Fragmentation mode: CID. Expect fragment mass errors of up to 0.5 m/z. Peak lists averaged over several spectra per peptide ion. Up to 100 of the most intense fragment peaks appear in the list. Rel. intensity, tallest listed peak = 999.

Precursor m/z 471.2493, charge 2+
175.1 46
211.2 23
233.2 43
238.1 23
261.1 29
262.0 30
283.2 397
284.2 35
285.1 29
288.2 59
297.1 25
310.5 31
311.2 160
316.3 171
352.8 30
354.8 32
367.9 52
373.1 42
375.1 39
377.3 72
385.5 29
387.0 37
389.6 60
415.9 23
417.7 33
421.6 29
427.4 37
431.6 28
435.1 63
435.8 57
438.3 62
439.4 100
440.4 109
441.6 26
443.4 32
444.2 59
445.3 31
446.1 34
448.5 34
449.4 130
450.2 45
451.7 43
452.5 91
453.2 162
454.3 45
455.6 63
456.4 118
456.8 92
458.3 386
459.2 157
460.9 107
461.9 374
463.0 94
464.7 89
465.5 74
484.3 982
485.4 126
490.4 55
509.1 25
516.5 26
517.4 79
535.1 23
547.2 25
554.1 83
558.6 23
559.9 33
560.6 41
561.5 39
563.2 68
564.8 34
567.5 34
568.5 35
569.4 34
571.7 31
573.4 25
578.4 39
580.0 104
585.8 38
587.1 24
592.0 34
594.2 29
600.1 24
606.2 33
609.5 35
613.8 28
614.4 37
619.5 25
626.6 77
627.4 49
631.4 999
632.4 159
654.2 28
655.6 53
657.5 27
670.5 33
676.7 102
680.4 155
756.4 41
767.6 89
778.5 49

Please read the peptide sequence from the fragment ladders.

Precursor (2+) at m/z 471.2493: neutral mass 940.484 Da.

For the y series, read from the C-terminus and start from water plus a proton (19.018):
y1 175.1: +156.1 = R
y2 288.2: +113.1 = L/I
y4 484.3: +196.1 = maybe P + V; order not shown
y5 631.4: +147.1 = perhaps F, or M(+15.99)
y6 778.5: +147.1 = F
The last y ion falls 163.0 short of MH+, which corresponds to Y

b ladder, read from the N-terminal end, beginning with a proton (1.007):
b2 311.2: +310.2 = maybe F + Y, or M(+15.99) + Y; order not shown
b3 458.3: +147.1 = perhaps F, or M(+15.99)
b? 767.6: +309.3 = a stretch of undetermined residues
Step from the last b ion to MH+ less water: 155.9 = R

These singly charged ions give only part of the sequence: YF(147.1 Da)(196.1 Da)LR. Leu and Ile weigh the same, so both are written L.

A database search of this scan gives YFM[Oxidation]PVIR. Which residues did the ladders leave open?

Gap 147.1 -> M[Oxidation] (147.035)
Gap 196.1 -> PV (196.121)
Calculated mass 940.484 Da; observed 940.484 Da.

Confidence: 0.99
Fragment matches:
175.1 y(1)
283.2 a(2)
288.2 y(2)
311.2 b(2)
316.3 y(5)++
440.4 b(3)-H2O
458.3 b(3)
459.2 b(3) isotope
461.9 p-H2O++
484.3 y(4)
485.4 y(4) isotope
631.4 y(5)
632.4 y(5) isotope
767.6 b(6)
778.5 y(6)